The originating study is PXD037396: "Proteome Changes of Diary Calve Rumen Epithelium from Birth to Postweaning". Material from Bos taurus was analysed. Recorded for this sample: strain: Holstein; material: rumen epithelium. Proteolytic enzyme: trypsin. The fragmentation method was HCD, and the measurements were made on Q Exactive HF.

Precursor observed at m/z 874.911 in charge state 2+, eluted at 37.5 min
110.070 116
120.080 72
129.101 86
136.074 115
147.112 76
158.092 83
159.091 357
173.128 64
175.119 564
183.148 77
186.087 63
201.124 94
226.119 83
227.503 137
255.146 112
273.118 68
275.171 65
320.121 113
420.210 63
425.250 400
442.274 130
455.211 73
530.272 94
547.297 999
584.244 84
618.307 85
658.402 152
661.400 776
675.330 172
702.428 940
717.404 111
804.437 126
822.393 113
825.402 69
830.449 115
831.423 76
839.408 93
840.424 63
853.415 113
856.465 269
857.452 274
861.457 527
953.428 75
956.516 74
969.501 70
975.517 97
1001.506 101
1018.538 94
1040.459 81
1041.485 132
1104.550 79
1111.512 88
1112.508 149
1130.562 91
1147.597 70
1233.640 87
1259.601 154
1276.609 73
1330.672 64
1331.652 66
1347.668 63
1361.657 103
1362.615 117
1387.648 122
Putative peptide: GTWGAEER(cit)GSGIPFQR (confidence 90%)
Monoisotopic mass: 1747.8278 Da; Explained intensity: 37%; Precursor neutral mass: 1747.807 Da; Residues whose order the peaks leave open: G1-G4, G11-I12, P13-Q15
Fragment matches:
y(1) +R 175.119
y(4) +PFQ 547.297
y(6) +GI 717.404
y(7) +S 804.437
y(8) +G 861.457
y(9) +R(cit) 1018.538
y(10) +E 1147.597
y(11) +E 1276.609
y(12) +A 1347.668
y(1)-NH3 158.092
y(4)-NH3 530.272
y(9)-NH3 1001.506
y(10)-NH3 1130.562
y(11)-NH3 1259.601
y(13)-NH3 1387.648
b(5)-H2O 455.211
b(6)-H2O 584.244
immonium F 120.080
immonium W 159.091